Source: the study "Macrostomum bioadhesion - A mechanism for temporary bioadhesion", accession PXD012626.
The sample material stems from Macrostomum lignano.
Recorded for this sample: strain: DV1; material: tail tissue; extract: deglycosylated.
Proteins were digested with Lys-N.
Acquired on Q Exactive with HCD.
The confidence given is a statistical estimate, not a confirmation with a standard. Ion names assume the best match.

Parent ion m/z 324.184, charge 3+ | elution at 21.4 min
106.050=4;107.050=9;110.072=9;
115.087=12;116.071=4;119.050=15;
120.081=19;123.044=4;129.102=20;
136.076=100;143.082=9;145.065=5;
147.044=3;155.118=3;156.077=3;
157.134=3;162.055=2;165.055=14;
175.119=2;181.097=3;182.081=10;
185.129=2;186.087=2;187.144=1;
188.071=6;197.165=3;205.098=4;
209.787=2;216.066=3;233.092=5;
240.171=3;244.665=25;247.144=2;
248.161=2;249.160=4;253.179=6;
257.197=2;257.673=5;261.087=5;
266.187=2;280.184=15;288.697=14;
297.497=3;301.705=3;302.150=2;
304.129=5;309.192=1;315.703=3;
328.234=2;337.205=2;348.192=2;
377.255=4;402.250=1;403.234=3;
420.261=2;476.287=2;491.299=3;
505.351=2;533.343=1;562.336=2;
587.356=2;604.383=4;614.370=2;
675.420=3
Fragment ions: y1 +Y (182.08), b2 +KK (257.20), b2++ (129.10), b3 +Y (420.26), b4 +I (533.34), b5 +A (604.38), b6 +A (675.42), b2-NH3 (240.17), b3-H2O (402.25), b3-NH3 (403.23), b5-NH3 (587.36), a4 (505.35), YIA internal (348.19), KYIA internal (476.29), Y immonium (136.08)
Matches:
* KKYIAANY (confident)
Chemical formula: C46H71N11O12 | Calculated monoisotopic mass: 969.5284 Da